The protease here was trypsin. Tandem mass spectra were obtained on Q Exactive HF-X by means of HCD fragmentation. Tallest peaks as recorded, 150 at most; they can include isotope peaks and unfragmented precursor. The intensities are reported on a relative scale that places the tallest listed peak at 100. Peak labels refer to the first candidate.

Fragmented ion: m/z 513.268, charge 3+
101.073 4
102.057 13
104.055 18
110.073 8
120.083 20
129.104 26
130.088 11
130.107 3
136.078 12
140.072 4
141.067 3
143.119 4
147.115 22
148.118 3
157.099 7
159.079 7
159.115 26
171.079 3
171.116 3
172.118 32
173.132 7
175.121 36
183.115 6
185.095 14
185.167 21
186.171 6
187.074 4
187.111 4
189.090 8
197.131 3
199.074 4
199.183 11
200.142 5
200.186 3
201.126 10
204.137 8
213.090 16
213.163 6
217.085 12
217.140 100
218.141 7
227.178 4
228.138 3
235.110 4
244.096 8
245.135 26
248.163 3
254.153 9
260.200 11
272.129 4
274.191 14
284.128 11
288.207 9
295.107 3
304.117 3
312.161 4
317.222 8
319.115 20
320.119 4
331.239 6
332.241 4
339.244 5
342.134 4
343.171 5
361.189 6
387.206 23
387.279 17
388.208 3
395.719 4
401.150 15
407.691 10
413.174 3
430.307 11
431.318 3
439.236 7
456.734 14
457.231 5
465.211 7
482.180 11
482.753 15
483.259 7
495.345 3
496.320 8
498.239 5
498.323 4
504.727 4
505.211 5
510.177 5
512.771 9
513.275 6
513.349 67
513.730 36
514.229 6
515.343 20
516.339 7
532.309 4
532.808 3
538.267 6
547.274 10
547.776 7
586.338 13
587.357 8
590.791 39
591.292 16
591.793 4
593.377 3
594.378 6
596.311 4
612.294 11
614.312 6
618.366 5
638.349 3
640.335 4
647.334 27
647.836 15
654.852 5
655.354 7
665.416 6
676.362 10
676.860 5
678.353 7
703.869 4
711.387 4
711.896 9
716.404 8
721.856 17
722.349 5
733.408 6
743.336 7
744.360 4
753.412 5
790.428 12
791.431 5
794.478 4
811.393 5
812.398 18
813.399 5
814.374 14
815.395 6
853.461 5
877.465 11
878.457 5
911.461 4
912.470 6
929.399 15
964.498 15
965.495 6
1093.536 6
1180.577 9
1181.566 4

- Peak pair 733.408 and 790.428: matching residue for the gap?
  That is a gap of 57.020, so it matches glycine (G) (residue mass 57.021).

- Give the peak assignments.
  y1 +R 175.121, y3 +PD 387.206, y5 +AK 586.338, y6 +F 733.408, y7 +G 790.428, y7^2 395.719, y8 +S 877.465, y8^2 439.236, y9 +S 964.498, y9^2 482.753, y10 +E 1093.536, y10^2 547.274, y11 +S 1180.577, y11^2 590.791, y12^2 +I 647.334, b2 +MI 245.135, y10-H2O^2 538.267, a2 217.140, internal-SES 304.117, immonium E 102.057, immonium M 104.055, immonium F 120.083, a2+i 218.141, y3+i 388.208, y9^2+i 483.259, y10^2+i 547.776, y11^2+i 591.292, y11^2+2i 591.793, y12^2+i 647.836, y7+i 791.431, y9+i 965.495

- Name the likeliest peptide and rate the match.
  MIISESSGFAKPDR 99%

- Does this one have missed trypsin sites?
  Missed sites: 0.

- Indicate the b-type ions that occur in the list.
  b2.

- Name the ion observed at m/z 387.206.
  Identity of m/z 387.206: y3 - the last 3 residues (PDR), charge 1+.

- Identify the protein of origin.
  HAD family hydrolase (RAK27_05710, A0AAW9K4G5, Carnobacterium maltaromaticum), residues 150 to 163.